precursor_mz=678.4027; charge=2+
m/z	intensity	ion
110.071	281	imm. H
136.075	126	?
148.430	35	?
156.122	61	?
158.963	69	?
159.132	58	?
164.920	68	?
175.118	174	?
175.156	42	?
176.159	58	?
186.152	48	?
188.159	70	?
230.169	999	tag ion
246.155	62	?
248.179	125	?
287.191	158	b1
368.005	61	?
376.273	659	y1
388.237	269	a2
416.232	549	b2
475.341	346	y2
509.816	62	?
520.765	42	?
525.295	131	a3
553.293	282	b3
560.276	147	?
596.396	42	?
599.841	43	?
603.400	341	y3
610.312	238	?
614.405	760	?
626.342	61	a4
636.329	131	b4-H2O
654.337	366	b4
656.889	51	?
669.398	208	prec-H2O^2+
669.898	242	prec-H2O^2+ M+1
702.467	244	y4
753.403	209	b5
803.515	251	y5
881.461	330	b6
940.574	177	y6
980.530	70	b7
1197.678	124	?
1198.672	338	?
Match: (tmt)-GEHTVQVK(tmt)
Match confidence: 0.99
Alternative assignments: none
PTMs: a TMT 6/10/11-plex tag on the N-terminus and a TMT 6/10/11-plex tag on K8; Chemical formula: C54[13C]8H104N14[15N]2O17; Mass error: -4.9 ppm; Bond coverage: 7 of 7; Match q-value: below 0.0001; From protein: Structural maintenance of chromosomes flexible hinge domain-containing protein 1 (Smchd1, Q6P5D8); Location: 1338-1345; Neutral mass: 1354.791 Da; Residues whose order the peaks leave open: none

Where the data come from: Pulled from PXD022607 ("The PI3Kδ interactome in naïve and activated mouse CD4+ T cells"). Organism(s): Mus musculus. Experimental condition: material: CD4+ T cell blasts; extract: streptavidin affinity purification; mixed: p110δ-AviTag vs control pull-down, unstimulated vs TCR-stimulated. Proteolysis was carried out with trypsin. Instrument: Q Exactive Plus; fragmentation: HCD.